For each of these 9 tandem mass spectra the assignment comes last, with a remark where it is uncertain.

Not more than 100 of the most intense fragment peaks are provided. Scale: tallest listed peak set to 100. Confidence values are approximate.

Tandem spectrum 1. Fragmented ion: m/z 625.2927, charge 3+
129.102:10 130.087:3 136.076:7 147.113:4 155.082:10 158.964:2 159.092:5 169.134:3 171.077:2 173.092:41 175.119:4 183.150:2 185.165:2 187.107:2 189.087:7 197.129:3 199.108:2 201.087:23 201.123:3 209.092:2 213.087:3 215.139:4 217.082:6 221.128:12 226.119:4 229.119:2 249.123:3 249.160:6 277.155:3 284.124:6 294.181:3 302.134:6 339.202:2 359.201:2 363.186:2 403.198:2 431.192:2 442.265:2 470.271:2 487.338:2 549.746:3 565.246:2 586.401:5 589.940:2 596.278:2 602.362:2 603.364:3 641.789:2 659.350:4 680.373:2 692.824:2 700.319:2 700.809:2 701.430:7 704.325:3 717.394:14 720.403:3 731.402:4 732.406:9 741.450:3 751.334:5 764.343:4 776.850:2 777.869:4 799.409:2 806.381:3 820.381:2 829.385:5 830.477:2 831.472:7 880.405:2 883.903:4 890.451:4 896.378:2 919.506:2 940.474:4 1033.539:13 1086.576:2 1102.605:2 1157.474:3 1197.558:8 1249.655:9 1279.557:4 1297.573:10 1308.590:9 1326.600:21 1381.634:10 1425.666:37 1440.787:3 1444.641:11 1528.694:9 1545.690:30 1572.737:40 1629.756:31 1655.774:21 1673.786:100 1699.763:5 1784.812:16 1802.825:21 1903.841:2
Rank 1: unidentified

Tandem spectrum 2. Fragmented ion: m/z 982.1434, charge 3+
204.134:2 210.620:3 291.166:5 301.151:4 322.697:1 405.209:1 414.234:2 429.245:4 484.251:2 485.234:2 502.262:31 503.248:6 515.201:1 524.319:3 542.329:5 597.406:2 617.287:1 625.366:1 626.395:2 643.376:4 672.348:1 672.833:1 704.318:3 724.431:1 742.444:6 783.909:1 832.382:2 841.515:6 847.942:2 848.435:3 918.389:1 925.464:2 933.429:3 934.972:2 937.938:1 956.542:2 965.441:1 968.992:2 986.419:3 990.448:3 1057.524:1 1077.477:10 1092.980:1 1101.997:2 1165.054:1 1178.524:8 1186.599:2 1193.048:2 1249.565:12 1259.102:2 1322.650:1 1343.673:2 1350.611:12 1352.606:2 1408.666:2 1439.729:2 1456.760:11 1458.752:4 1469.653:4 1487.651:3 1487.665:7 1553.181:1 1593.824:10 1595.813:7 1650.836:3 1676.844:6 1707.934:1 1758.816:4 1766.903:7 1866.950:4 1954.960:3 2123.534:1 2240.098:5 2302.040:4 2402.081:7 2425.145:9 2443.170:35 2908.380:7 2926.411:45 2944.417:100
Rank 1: KGDKLTVVN(deam)DDSAIHTATSGTGASDPNSGK
Reliability: highly likely, 95%
What each peak is: 204.134 = y2; 291.166 = y3; 301.151 = b3; 405.209 = y4; 414.234 = int. GDKL; 429.245 = b4; 484.251 = y5-H2O; 485.234 = y5-NH3; 502.262 = y5; 524.319 = b5-H2O; 542.329 = b5; 617.287 = y6; 625.366 = b6-H2O; 643.376 = b6; 672.833 = b13^2+; 704.318 = y7; 724.431 = b7-H2O; 742.444 = b7; 832.382 = y9; 841.515 = b8; 848.435 = b16^2+; 925.464 = b18-H2O^2+; 933.429 = y10; 956.542 = b9; 968.992 = b19-H2O^2+; 986.419 = y21-NH3^2+; 990.448 = y11; 1077.477 = y12; 1092.980 = y23-H2O^2+; 1101.997 = y23^2+; 1178.524 = y13; 1186.599 = b11; 1193.048 = y25-H2O^2+; 1249.565 = y14; 1322.650 = y27^2+; 1350.611 = y15; 1408.666 = y29^2+; 1439.729 = b14-H2O; 1469.653 = y16-H2O; 1487.665 = y16; 1758.816 = y19; 1766.903 = b17; 1954.960 = b19; 2302.040 = y24; 2425.145 = b25-H2O; 2443.170 = b25; 2944.417 = prec

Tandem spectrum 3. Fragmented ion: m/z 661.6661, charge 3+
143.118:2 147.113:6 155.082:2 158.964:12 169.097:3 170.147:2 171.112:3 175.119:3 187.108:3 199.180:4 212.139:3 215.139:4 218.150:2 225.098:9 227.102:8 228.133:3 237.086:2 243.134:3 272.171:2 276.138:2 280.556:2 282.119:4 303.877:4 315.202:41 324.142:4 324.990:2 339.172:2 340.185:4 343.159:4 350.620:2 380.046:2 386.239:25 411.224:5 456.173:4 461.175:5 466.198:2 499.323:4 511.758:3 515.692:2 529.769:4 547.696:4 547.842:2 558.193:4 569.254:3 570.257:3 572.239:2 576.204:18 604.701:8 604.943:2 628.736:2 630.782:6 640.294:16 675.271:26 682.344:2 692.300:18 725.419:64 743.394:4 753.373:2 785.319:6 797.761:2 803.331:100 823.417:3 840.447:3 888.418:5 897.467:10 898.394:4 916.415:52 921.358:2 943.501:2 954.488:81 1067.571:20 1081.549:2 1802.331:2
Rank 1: no reliable match

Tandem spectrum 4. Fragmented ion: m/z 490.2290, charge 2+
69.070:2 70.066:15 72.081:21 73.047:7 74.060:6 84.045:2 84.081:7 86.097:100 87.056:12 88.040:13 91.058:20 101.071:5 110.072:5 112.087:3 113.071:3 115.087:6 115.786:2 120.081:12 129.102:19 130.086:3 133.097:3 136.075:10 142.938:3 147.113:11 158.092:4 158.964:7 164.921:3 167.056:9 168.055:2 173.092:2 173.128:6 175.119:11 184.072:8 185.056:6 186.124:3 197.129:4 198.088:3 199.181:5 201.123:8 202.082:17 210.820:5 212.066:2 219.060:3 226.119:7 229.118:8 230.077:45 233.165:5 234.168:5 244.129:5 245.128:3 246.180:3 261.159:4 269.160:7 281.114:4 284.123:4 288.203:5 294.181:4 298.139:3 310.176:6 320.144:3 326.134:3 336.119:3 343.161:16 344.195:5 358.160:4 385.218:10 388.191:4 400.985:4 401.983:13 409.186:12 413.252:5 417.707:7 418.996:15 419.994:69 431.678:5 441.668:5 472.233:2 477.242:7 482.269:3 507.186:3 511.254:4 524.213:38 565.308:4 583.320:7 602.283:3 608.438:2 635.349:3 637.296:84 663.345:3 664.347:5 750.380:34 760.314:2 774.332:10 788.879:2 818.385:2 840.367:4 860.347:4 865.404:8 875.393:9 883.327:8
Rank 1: NDILDM(diox)AR
Reliability: highly likely, 85%
What each peak is: 86.097 = imm(L/I); 87.056 = a1; 88.040 = imm(D); 112.087 = imm(R-NH3); 158.092 = y1-NH3; 175.119 = y1; 201.123 = int. DI-CO; 202.082 = a2; 212.066 = b2-H2O; 229.118 = int. DI; 230.077 = b2; 326.134 = b3-NH3; 343.161 = b3; 409.186 = y3; 507.186 = y4-NH3; 524.213 = y4; 637.296 = y5; 750.380 = y6; 865.404 = y7

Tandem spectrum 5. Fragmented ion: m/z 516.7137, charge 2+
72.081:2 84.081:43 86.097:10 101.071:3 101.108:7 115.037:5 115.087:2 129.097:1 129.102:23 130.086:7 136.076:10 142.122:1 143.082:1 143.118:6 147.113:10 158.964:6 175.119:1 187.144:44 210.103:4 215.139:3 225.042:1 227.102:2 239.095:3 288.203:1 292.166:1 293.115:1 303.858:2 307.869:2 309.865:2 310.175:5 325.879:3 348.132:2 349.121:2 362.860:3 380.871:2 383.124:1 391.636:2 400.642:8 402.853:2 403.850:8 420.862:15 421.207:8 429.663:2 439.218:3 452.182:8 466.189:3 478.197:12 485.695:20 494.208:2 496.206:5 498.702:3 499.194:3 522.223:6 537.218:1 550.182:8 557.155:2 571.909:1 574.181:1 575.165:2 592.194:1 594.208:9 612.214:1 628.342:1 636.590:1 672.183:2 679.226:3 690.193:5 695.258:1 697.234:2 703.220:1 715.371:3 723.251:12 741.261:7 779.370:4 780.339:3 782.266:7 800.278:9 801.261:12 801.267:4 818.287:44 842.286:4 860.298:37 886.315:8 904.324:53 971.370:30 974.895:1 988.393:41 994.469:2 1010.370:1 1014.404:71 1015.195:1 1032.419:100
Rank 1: TIPEDEYK, carrying a calcium ion in place of two protons (+37.947 Da) at an undetermined site
Reliability: highly likely, 90%
What each peak is: 84.081 = imm(K-NH3); 86.097 = imm(L/I); 101.108 = imm(K); 129.102 = y1-H2O; 130.086 = y1-NH3; 136.076 = imm(Y); 147.113 = y1; 187.144 = a2; 215.139 = b2; 292.166 = y2-H2O; 310.175 = y2; 400.642 = y6-H2O^2+; 421.207 = y3-H2O; 439.218 = y3; 466.189 = y7^2+; 574.181 = y4-H2O; 575.165 = y4-NH3; 592.194 = y4; 594.208 = b5; 672.183 = int. PED(ca)EY; 695.258 = a6; 703.220 = y5-H2O; 723.251 = b6; 800.278 = y6-H2O; 801.261 = y6-NH3; 818.287 = y6; 886.315 = b7; 1032.419 = prec

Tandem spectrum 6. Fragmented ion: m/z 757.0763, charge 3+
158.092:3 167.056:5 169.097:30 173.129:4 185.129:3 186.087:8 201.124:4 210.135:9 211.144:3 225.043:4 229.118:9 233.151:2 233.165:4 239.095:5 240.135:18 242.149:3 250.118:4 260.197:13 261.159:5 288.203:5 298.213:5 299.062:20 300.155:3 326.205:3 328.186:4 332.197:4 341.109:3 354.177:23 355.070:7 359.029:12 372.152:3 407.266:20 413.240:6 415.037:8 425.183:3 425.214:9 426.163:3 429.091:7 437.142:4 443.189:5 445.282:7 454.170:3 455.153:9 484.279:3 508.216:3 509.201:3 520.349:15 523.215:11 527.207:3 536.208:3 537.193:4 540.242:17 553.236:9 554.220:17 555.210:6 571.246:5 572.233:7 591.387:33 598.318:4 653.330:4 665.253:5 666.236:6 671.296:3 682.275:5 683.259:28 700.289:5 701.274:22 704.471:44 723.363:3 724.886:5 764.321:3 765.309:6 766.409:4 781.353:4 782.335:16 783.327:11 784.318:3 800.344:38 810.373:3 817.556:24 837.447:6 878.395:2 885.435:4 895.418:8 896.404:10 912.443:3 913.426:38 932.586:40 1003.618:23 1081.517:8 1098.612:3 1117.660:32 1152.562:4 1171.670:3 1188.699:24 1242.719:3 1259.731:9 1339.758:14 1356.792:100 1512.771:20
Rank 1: EN(deam)GGNVEVIPAANADILALFLK
Reliability: highly likely, 85%
What each peak is: 158.092 = int. AN-CO; 169.097 = int. PA; 185.129 = int. LA; 186.087 = int. AN; 201.124 = int. VE-CO; 211.144 = int. IP; 229.118 = int. VE; 233.165 = int. LF-CO; 240.135 = int. PAA; 260.197 = y2; 261.159 = int. LF; 298.213 = int. ILA; 300.155 = int. ADI; 328.186 = int. VEV; 332.197 = int. ALF; 341.109 = b4-H2O; 354.177 = int. PAAN; 372.152 = int. ANAD; 407.266 = y3; 413.240 = int. ADIL; 425.214 = int. PAANA; 445.282 = int. LALF; 455.153 = b5-H2O; 520.349 = y4; 540.242 = int. PAANAD; 554.220 = b6-H2O; 555.210 = b6-NH3; 572.233 = b6; 591.387 = y5; 683.259 = b7-H2O; 701.274 = b7; 704.471 = y6; 782.335 = b8-H2O; 800.344 = b8; 817.556 = y7; 885.435 = a9; 895.418 = b9-H2O; 896.404 = b9-NH3; 913.426 = b9; 932.586 = y8; 1003.618 = y9; 1081.517 = b11; 1117.660 = y10; 1152.562 = b12; 1171.670 = y11-NH3; 1188.699 = y11; 1242.719 = y12-NH3; 1259.731 = y12; 1339.758 = y13-NH3; 1356.792 = y13

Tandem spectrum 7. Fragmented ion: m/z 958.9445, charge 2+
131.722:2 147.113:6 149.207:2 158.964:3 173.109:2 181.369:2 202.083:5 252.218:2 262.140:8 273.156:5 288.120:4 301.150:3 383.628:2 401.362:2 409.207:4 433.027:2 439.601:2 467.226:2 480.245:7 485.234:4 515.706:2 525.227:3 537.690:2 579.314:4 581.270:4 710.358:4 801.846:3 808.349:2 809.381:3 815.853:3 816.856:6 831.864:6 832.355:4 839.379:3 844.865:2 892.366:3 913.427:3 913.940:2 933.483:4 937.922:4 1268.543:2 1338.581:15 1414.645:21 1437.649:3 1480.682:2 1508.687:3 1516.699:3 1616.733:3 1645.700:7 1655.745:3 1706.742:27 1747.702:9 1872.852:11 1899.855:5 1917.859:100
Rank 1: SGGVTTPEGISSQDVAFDK + a sodium ion in place of a proton (+21.982 Da) (site open)
Reliability: highly likely, 90%
What each peak is: 147.113 = y1; 202.083 = b3; 262.140 = y2; 273.156 = a4; 301.150 = b4; 409.207 = y3; 480.245 = y4; 485.234 = b6-H2O; 579.314 = y5; 808.349 = b9; 1338.581 = b14; 1414.645 = y13; 1437.649 = b15; 1480.682 = a16; 1508.687 = b16; 1616.733 = y15; 1655.745 = b17

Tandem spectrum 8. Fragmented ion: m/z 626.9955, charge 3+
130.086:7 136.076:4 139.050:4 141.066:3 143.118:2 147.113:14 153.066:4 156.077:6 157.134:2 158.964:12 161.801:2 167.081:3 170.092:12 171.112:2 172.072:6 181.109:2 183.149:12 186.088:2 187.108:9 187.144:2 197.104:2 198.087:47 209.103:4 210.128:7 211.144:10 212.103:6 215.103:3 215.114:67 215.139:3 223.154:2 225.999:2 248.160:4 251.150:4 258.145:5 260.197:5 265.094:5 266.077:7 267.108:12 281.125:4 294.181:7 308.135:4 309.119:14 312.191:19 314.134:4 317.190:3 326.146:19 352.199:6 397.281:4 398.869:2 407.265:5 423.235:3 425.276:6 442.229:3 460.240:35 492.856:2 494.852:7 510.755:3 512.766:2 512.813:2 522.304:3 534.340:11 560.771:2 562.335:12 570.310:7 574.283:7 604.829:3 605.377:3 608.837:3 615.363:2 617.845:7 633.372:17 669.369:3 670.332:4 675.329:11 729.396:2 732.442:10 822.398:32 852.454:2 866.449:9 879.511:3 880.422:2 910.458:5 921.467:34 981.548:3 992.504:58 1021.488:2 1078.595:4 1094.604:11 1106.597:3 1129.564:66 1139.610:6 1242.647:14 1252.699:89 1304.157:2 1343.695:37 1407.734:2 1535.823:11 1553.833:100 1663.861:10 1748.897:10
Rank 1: (+26)-NGQPITLHAVFTNPSEK
Reliability: highly likely, 90%
What each peak is: 130.086 = y1-NH3; 141.066 = b1; 143.118 = int. AV-CO; 147.113 = y1; 170.092 = a2; 171.112 = int. AV; 181.109 = int. HA-CO; 183.149 = int. PI-CO; 186.088 = int. GQ; 187.144 = int. IT-CO; 198.087 = b2; 209.103 = int. HA; 211.144 = int. PI; 212.103 = int. NP; 215.139 = int. IT; 223.154 = int. LH-CO; 251.150 = int. LH; 258.145 = y2-H2O; 294.181 = int. PIT-H2O; 308.135 = b3-H2O; 309.119 = b3-NH3; 312.191 = int. PIT; 314.134 = int. PSE; 326.146 = b3; 352.199 = int. TLH; 423.235 = int. TLHA; 425.276 = int. PITL; 442.229 = y4-H2O; 460.240 = y4; 562.335 = int. PITLH; 574.283 = y5; 633.372 = int. PITLHA; 675.329 = y6; 822.398 = y7; 921.467 = y8; 992.504 = y9; 1129.564 = y10; 1242.647 = y11; 1343.695 = y12; 1535.823 = y14-H2O; 1553.833 = y14

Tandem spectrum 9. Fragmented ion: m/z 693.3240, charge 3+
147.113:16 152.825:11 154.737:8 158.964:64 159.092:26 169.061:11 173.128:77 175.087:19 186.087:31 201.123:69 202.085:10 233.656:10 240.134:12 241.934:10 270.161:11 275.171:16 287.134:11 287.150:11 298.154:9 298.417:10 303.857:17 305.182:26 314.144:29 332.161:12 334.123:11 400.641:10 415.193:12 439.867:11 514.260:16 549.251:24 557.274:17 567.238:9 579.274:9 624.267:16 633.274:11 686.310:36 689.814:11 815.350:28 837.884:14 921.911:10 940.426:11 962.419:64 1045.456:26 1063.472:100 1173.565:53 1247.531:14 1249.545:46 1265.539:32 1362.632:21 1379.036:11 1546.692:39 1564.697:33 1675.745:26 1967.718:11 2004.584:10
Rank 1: VTGQQWLW(ox)TFEHEDGTK
Reliability: more likely than not, 70%
Not ruled out: VTGQQW(ox)LWTFEHEDGTK (less likely, 5%)
Positional isomers that this scan does not fully resolve.
What each peak is, assuming the first: 147.113 = y1; 159.092 = imm(W); 173.128 = a2; 186.087 = int. GQ; 201.123 = b2; 240.134 = b3-H2O; 287.134 = int. TGQ; 305.182 = y3; 314.144 = int. GQQ; 415.193 = int. TGQQ; 514.260 = b5; 549.251 = y5; 624.267 = y10-H2O^2+; 633.274 = y10^2+; 686.310 = y6; 689.814 = y11^2+; 815.350 = y7; 837.884 = y13-H2O^2+; 962.419 = y8; 1045.456 = y9-H2O; 1063.472 = y9; 1247.531 = y10-H2O; 1265.539 = y10; 1546.692 = y12-H2O; 1564.697 = y12; 1675.745 = y13-NH3

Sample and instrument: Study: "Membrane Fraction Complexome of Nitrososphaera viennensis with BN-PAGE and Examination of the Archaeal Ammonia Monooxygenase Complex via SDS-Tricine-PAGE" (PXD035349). The sample was prepared from Nitrososphaera viennensis EN76. The study characterises the membrane protein complexes of the ammonia-oxidizing archaeon Nitrososphaera viennensis to determine the subunit composition of the ammonia monooxygenase (AMO) complex. Membrane proteins from bioreactor-grown cells were separated by blue native PAGE, and gel bands were analysed by proteomics. The main AMO band was further resolved by SDS-Tricine-PAGE, and an AmoC band was digested with trypsin, chymotrypsin or GluC to distinguish AmoC homologs. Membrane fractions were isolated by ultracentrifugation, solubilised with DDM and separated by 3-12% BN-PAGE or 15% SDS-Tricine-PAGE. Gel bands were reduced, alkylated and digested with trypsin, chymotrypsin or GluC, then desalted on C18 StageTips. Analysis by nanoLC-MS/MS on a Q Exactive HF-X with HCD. The digestion used trypsin. Note that fragments of known charge are reported as if singly charged.